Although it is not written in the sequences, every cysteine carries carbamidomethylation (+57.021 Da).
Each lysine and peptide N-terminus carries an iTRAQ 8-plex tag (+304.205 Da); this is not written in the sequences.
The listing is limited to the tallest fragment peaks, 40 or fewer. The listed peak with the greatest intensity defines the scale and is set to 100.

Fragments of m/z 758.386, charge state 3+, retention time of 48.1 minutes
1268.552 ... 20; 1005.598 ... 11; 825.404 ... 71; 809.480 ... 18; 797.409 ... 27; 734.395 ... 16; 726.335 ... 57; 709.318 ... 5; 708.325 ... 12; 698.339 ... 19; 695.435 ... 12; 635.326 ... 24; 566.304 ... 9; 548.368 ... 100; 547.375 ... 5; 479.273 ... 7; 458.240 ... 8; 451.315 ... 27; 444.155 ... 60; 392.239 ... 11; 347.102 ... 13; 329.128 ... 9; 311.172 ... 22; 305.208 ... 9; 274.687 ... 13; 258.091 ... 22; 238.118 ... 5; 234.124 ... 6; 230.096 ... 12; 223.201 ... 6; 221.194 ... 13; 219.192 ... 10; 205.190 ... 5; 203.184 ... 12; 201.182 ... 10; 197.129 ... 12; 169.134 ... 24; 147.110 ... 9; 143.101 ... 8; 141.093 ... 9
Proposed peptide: SSSCVPCADPVNFPK
Probability: 99%
Mods: only the fixed ones | Formula: C84[13C]14H157N25[15N]2O30S2 | Intensity explained: 79% | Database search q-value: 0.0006 | Measured neutral mass: 2272.136 Da | Residues whose order the peaks leave open: P6-D9, P10-V11
Peak identities: y1 451.315, y2 548.368, y2++ 274.687, y3 695.435, y4 809.480, y6 1005.598, b1 392.239, b2 479.273, b3 566.304, b4 726.335, b5 825.404, b9 1268.552, b4-H2O 708.325, a4 698.339, a5 797.409, VP-CO internal 169.134, VP internal 197.129, PC-CO internal 230.096, PC internal 258.091, PVN internal 311.172, PCA internal 329.128, CAD internal 347.102, PCAD internal 444.155, PVNF internal 458.240

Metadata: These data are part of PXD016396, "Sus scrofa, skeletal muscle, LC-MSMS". Material from Sus scrofa domesticus was analysed. Conditions of this sample: run type: fraction series; strain: Duroc x Landrace x Large White crossbred; material: longissimus dorsi skeletal muscle; multiplexed diets: control (1.31% lysine), lysine deficiency (0.83% lysine), lysine rescue, pooled reference; fraction: 14. Digestion protease: trypsin. How were the spectra acquired? On Orbitrap Fusion, using HCD.